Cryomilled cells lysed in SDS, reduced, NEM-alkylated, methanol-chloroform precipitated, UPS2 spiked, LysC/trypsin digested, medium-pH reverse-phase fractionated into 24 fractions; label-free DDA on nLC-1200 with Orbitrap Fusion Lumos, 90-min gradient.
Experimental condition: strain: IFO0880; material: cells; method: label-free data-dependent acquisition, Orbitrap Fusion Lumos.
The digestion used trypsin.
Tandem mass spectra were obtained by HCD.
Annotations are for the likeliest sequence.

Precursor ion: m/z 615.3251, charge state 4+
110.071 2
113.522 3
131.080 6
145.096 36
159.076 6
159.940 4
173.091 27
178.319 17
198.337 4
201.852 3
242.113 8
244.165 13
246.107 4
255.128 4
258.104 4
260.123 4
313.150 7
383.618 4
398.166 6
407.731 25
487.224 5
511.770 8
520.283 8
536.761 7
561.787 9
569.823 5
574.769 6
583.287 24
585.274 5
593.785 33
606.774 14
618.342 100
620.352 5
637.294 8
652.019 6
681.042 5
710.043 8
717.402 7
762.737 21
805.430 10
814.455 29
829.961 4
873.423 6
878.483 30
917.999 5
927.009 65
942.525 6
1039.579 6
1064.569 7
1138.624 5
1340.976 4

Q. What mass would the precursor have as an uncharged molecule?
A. It comes to 2457.271 Da, via (m/z − 1.00728) × 4.

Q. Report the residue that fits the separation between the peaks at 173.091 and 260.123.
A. Gap 87.032: serine (S), residue mass 87.032.

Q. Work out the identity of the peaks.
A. {"244.165": "y2 +PK", "620.352": "y6", "717.402": "y7 +P", "814.455": "y8 +P", "407.731": "y8^2+", "942.525": "y9 +Q", "1138.624": "y11 +PV", "569.823": "y11^2+", "829.961": "y16^2+", "878.483": "y17^2+ +P", "927.009": "y18^2+ +P", "618.342": "y18^3+", "652.019": "y19^3+ +T", "681.042": "y20^3+ +S", "1064.569": "y21^2+ +S", "710.043": "y21^3+", "762.737": "y23^3+ +SA", "173.091": "b2 +TA", "260.123": "b3 +S", "917.999": "y18-H2O^2+", "242.113": "b3-H2O", "313.150": "b4-H2O", "145.096": "a2", "131.080": "int(AS-CO)", "159.076": "int(AS)", "246.107": "int(SAS)", "110.071": "imm. H"}

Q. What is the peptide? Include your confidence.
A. TASASSTPPASPHKPVQPPPAHAPK (firm)

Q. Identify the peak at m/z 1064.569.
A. The ion at m/z 1064.569 is y21^2+, corresponding to the last 21 residues (SSTPPASPHKPVQPPPAHAPK), charge 2+.

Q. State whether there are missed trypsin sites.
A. Missed sites: 0.

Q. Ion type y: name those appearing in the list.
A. y2, y6, y7, y8, y9, y11, y16, y17, y18, y19, y20, y21 and y23.

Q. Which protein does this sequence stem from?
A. Voltage gated chloride channel domain-containing protein (FGENESH: predicted gene_8.508, A0A0K3CJH0, Rhodotorula toruloides), residues 107 to 131.